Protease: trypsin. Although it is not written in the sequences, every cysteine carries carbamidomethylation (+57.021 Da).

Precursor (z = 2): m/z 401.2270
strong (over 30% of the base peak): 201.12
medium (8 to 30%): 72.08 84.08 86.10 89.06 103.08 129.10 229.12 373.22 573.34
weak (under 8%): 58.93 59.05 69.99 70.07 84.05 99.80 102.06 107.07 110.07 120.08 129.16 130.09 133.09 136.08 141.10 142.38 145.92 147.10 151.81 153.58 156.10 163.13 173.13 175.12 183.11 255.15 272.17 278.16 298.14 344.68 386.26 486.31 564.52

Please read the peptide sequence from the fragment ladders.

Taking the precursor at m/z 401.2270 with its charge of 2+, we get a neutral mass of 800.439 Da.

y series, read from the C-terminus, starting from water plus a proton (19.018):
y1 175.12: +156.10 = R
y2 272.17: +97.05 = P
y3 373.22: +101.05 = T
y4 486.31: +113.09 = L/I
y5 573.34: +87.03 = S
Spacing between the final y ion and MH+: 228.11 = possibly D + L/I, or E + V, or M + P (order not shown)

Putting the steps together: <228.11>SLTPR. This is not a full sequence. Read L as L or I.

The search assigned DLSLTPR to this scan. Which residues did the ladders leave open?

DL weighs 228.111, for the gap of 228.11.
Peptide mass: 800.439 Da (calculated).

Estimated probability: 99%
Peak labels: 175.12 = y1, 272.17 = y2, 373.22 = y3, 486.31 = y4, 573.34 = y5, 229.12 = b2, 255.15 = y2-NH3, 278.16 = y5-H2O²⁺, 298.14 = b3-H2O, 201.12 = a2, 70.07 = Imm-P, 86.10 = Imm-L/I